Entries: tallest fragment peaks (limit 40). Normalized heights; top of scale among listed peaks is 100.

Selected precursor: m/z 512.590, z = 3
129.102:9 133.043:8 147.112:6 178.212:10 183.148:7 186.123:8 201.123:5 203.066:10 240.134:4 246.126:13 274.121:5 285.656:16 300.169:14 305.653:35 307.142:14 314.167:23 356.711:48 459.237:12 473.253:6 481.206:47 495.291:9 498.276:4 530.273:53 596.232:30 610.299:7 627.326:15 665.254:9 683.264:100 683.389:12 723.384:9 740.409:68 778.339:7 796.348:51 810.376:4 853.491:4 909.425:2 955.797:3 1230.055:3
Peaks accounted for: 129.102 = y1-H2O, 133.043 = a1, 147.112 = y1, 201.123 = int LS, 203.066 = int SD, 246.126 = a2, 274.121 = b2, 305.653 = b5-NH3(2+), 307.142 = y2, 314.167 = b5(2+), 459.237 = b3, 481.206 = y4, 530.273 = b4, 596.232 = y5, 610.299 = b5-NH3, 627.326 = b5, 665.254 = y6-H2O, 683.264 = y6, 723.384 = b6-NH3, 740.409 = b6, 778.339 = y7-H2O, 796.348 = y7, 853.491 = b7, 909.425 = y8
Candidate peptides:
#1 C(+57.02)LK(+57.02)APILSDSSC(+57.02)K, 0.60
#2 (+57.02)-C(+57.02)LKAPILSDSSC(+57.02)K, 0.30
The site of the modification is ambiguous.
Protein match: Serine protease 1 (PRSS1, P00760); Location: 160-172; Neutral mass: 1534.748 Da

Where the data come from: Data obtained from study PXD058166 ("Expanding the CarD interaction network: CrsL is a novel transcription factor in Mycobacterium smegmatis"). The sample under study is from Mycolicibacterium smegmatis. Experimental condition: material: cells; genotype: CarD-FLAG; treatment: anhydrotetracycline induction; dose: 1 ng/mL anhydrotetracycline; time: exponential phase (6 h); medium: Middlebrook 7H9 with 0.2% glycerol and 0.05% Tween 80; extract: anti-FLAG immunoprecipitation eluate. Digestion enzyme: trypsin. Measured on Orbitrap Fusion Lumos (HCD).